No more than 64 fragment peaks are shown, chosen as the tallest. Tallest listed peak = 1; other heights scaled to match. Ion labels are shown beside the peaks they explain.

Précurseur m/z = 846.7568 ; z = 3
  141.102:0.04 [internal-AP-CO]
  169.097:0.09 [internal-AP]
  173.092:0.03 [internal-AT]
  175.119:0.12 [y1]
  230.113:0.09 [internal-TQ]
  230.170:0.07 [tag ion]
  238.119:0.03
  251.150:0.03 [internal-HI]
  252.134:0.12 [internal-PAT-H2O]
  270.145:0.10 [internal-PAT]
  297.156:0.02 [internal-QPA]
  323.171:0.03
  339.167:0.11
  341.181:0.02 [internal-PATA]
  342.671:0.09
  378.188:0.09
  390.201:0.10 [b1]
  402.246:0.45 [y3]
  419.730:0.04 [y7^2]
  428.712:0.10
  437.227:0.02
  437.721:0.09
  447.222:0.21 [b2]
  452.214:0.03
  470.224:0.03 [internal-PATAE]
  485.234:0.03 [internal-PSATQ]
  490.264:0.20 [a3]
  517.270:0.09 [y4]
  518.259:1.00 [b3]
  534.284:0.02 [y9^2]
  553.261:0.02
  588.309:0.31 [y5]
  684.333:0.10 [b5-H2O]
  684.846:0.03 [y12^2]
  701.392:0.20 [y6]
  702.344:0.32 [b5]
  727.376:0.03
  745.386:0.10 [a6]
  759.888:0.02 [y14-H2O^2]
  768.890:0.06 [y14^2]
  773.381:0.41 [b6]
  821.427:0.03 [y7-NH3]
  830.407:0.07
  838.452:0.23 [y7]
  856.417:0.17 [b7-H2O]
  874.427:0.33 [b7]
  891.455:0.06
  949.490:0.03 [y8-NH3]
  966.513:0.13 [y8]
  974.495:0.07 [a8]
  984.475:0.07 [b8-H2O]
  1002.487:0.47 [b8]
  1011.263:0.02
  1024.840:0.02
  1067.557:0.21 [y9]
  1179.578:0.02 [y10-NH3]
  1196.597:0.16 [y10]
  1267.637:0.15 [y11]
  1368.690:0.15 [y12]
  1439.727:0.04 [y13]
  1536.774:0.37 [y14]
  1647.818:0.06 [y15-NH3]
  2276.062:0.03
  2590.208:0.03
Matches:
  (+229.16)-C(+57.02)GAPSATQPATAETQHIADQVR (prob. 99%)
Modifications: a TMT 6/10/11-plex tag on the N-terminus and carbamidomethylation on C1
Elemental formula: C102[13C]4H173N32[15N]O37S
Monoisotopic mass: 2537.2495 Da
Explained intensity: 89%
Backbone bonds with an ion: 19 of 21
Protein: Cystatin-B (CSTB, P04080)
Position in protein: 3-24
Species: Homo sapiens

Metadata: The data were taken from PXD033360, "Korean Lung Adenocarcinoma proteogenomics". The origin of the sample is Homo sapiens. Conditions of this sample: material: lung tissue; clinical group: never-smoker lung adenocarcinoma without EGFR or ALK alteration; extract: tryptic peptides, high-pH reversed-phase fraction, global proteome; fraction: 16. The proteins were cleaved with trypsin. Measured on Q Exactive (HCD).